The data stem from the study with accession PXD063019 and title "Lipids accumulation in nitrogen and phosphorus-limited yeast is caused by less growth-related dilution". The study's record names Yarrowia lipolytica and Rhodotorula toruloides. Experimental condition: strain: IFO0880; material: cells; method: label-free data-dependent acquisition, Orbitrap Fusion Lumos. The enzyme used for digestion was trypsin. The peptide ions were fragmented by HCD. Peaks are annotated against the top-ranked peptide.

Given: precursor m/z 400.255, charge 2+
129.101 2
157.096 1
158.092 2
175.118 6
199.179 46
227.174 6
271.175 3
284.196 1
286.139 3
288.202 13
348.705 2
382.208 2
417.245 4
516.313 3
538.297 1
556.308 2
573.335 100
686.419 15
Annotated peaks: int GV-CO at 129.101, int GV at 157.096, y1-NH3 at 158.092, y1 at 175.118, a2 at 199.179, b2 at 227.174, y2-NH3 at 271.175, b3 at 284.196, int GVE at 286.139, y2 at 288.202, y3 at 417.245, y4 at 516.313, y5-NH3 at 556.308, y5 at 573.335, y6 at 686.419
Putative peptide: LIGVELR [75%]; or LIGVEIR [20%]
Precursor neutral mass: 798.495 Da